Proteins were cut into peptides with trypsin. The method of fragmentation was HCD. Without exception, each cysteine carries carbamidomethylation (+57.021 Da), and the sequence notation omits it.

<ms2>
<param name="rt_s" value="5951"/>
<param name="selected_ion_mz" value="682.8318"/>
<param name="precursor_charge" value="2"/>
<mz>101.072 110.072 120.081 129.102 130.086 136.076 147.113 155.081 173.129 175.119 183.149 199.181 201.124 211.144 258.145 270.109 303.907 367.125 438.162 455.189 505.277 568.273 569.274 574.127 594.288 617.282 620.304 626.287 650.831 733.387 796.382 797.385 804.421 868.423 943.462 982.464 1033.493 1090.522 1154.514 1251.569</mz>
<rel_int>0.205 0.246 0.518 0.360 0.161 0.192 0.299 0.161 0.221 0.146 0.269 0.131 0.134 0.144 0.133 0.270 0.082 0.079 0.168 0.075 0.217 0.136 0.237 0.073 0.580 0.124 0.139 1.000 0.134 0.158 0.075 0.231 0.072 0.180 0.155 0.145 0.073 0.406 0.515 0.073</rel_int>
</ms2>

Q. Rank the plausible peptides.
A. LPGDNALDM[Oxidation]FQK
Match confidence: 0.99
Other contenders: none found

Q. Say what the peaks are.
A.
* 147.113 = y1
* 569.274 = y4
* 797.385 = y6
* 868.423 = y7
* 982.464 = y8
* 1154.514 = y10
* 1251.569 = y11
* 626.287 = y11^2
* 211.144 = b2
* 568.273 = b6
* 796.382 = b8
* 129.102 = y1-18
* 130.086 = y1-17
* 258.145 = y2-17
* 505.277 = y4-64
* 620.304 = y5-64
* 733.387 = y6-64
* 804.421 = y7-64
* 1033.493 = y9-64
* 1090.522 = y10-64
* 594.288 = y11-64^2
* 617.282 = y11-18^2
* 183.149 = a2
* 650.831 = p-64^2
* 155.081 = internal-PG
* 270.109 = internal-PGD
* 455.189 = internal-PGDNA
* 101.072 = immonium Q
* 120.081 = immonium F

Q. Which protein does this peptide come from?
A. Polyunsaturated fatty acid lipoxygenase ALOX12 (ALOX12, P18054), residues 115 to 126.

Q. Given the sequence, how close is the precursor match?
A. Calculated m/z: 682.8294; error: +3.5 ppm.